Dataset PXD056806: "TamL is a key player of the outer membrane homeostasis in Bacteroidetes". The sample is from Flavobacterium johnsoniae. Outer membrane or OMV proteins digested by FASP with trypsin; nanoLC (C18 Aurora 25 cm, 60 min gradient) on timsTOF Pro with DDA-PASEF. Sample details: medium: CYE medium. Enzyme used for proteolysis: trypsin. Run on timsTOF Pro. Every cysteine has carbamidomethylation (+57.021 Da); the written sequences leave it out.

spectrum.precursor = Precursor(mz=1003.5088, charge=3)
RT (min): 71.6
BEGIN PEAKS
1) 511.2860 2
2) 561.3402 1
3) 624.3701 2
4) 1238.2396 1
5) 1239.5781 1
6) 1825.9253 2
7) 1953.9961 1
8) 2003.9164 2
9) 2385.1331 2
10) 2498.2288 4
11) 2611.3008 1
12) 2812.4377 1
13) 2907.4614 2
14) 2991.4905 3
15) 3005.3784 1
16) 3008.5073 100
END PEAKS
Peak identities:
561.3402,y5
1825.9253,y16
1953.9961,y17 +K
2385.1331,y21
2498.2288,y22 +I
2611.3008,y23 +L
2907.4614,y26 +PAQ
511.2860,b5
624.3701,b6 +I
3008.5073,prec
Top candidate: TPAQLISDNDKPLAYGYVDDRDILMGK, probability 90%
Modifications: none | Elemental formula: C132H210N34O44S | Theoretical neutral mass: 3007.4961 Da | Explained intensity: 92% | Cleavages seen: 7 of 26 | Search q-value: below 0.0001 | Order not shown by the fragments: P2-Q4, S7-D10, P12-D22, I23-K27